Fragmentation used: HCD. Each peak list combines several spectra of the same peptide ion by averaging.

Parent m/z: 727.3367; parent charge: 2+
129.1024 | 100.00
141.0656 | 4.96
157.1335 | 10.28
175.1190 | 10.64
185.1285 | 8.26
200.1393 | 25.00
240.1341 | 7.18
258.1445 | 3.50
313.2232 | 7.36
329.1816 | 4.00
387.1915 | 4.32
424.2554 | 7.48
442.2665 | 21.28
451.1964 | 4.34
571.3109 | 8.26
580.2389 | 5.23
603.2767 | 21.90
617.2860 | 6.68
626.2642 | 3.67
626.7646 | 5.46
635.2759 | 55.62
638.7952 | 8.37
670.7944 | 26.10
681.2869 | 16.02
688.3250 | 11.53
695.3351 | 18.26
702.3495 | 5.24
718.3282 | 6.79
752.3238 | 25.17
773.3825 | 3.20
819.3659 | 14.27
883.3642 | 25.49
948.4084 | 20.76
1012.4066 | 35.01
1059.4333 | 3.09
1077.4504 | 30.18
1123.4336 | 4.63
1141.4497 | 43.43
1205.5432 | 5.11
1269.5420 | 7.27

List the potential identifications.
IAKEEMATEM[Oxidation]ER
Reliability: near certain

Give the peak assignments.
157.1335 a2; 175.1190 y1; 185.1285 b2; 200.1393 AK internal; 240.1341 KE-H2O internal; 258.1445 KE internal; 313.2232 b3; 329.1816 AKE internal; 387.1915 KEE internal; 424.2554 b4-H2O; 442.2665 b4; 451.1964 y3; 571.3109 b5; 580.2389 y4; 603.2767 y10-CH4SO^2; 617.2860 y5-CH4SO; 626.2642 y10-H2O^2; 626.7646 y10-NH3^2; 635.2759 y10^2; 638.7952 y11-CH4SO^2; 670.7944 y11^2; 681.2869 y5; 688.3250 y6-CH4SO; 695.3351 p-CH4SO^2; 702.3495 b6; 718.3282 p-H2O^2; 752.3238 y6; 773.3825 b7; 819.3659 y7-CH4SO; 883.3642 y7; 948.4084 y8-CH4SO; 1012.4066 y8; 1077.4504 y9-CH4SO; 1123.4336 y9-H2O; 1141.4497 y9; 1205.5432 y10-CH4SO; 1269.5420 y10

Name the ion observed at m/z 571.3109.
m/z 571.3109, ion b5, the first 5 residues (IAKEE), charge 1+.

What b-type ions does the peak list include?
b2, b3, b4, b5, b6 and b7.

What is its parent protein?
Cysteine desulfurase IscS (iscS, P0A6B7), residues 258 to 269.

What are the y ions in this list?
y1, y3, y4, y5, y6, y7, y8, y9, y10 and y11.